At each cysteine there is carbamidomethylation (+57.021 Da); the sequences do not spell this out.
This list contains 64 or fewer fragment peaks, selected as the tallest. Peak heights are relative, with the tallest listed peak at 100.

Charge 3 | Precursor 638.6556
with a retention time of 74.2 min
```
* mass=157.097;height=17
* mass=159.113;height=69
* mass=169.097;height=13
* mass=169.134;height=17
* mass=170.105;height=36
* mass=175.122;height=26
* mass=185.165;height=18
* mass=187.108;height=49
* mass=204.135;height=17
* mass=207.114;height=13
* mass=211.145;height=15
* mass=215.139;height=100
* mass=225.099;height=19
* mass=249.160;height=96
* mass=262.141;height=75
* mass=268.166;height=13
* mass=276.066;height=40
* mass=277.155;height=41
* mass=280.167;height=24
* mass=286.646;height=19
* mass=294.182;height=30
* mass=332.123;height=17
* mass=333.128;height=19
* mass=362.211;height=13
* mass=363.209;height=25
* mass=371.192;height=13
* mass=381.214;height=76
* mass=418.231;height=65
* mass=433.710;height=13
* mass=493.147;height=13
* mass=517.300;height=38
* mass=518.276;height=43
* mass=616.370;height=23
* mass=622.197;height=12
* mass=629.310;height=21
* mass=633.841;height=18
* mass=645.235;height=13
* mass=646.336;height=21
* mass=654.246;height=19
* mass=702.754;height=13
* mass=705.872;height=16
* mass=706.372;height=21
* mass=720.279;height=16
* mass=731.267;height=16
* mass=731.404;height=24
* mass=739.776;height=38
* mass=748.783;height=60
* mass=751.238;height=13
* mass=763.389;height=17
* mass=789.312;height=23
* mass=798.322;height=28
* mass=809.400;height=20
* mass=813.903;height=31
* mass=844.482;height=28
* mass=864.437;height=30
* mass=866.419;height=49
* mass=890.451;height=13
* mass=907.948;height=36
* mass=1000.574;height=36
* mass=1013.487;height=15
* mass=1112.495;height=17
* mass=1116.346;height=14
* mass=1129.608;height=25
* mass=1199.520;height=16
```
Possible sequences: {"VSTTDGSHEGVLDVVGVDK": 0.99}
Monoisotopic mass: 1912.9378 Da | Matched intensity: 34% | Bond coverage: 14 of 18 | Species: Bombyx mori | Measured neutral mass: 1912.945 Da | Order not shown by the fragments: G6-S7, G10-V11, G16-V17, D18-K19
Explained peaks:
```
* mass=157.097;height=17 [unassigned]
* mass=159.113;height=69 [a2]
* mass=169.097;height=13 [b2-H2O]
* mass=169.134;height=17 [unassigned]
* mass=170.105;height=36 [unassigned]
* mass=175.122;height=26 [unassigned]
* mass=185.165;height=18 [unassigned]
* mass=187.108;height=49 [b2]
* mass=204.135;height=17 [unassigned]
* mass=207.114;height=13 [unassigned]
* mass=211.145;height=15 [unassigned]
* mass=215.139;height=100 [unassigned]
* mass=225.099;height=19 [unassigned]
* mass=249.160;height=96 [unassigned]
* mass=262.141;height=75 [y2]
* mass=268.166;height=13 [unassigned]
* mass=276.066;height=40 [unassigned]
* mass=277.155;height=41 [unassigned]
* mass=280.167;height=24 [unassigned]
* mass=286.646;height=19 [unassigned]
* mass=294.182;height=30 [unassigned]
* mass=332.123;height=17 [unassigned]
* mass=333.128;height=19 [unassigned]
* mass=362.211;height=13 [unassigned]
* mass=363.209;height=25 [unassigned]
* mass=371.192;height=13 [b4-H2O]
* mass=381.214;height=76 [unassigned]
* mass=418.231;height=65 [y4]
* mass=433.710;height=13 [unassigned]
* mass=493.147;height=13 [unassigned]
* mass=517.300;height=38 [y5]
* mass=518.276;height=43 [unassigned]
* mass=616.370;height=23 [y6]
* mass=622.197;height=12 [unassigned]
* mass=629.310;height=21 [unassigned]
* mass=633.841;height=18 [y12 2+]
* mass=645.235;height=13 [unassigned]
* mass=646.336;height=21 [unassigned]
* mass=654.246;height=19 [unassigned]
* mass=702.754;height=13 [unassigned]
* mass=705.872;height=16 [y14 2+]
* mass=706.372;height=21 [y14 2+ isotope]
* mass=720.279;height=16 [unassigned]
* mass=731.267;height=16 [unassigned]
* mass=731.404;height=24 [y7]
* mass=739.776;height=38 [unassigned]
* mass=748.783;height=60 [unassigned]
* mass=751.238;height=13 [unassigned]
* mass=763.389;height=17 [y15 2+]
* mass=789.312;height=23 [unassigned]
* mass=798.322;height=28 [unassigned]
* mass=809.400;height=20 [unassigned]
* mass=813.903;height=31 [y16 2+]
* mass=844.482;height=28 [y8]
* mass=864.437;height=30 [y17 2+]
* mass=866.419;height=49 [unassigned]
* mass=890.451;height=13 [unassigned]
* mass=907.948;height=36 [y18 2+]
* mass=1000.574;height=36 [y10]
* mass=1013.487;height=15 [unassigned]
* mass=1112.495;height=17 [unassigned]
* mass=1116.346;height=14 [unassigned]
* mass=1129.608;height=25 [y11]
* mass=1199.520;height=16 [unassigned]
```

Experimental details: This sample is of Bombyx mori origin. Proteolysis: trypsin. Note that the data were acquired on Orbitrap Exploris 480 with HCD fragmentation.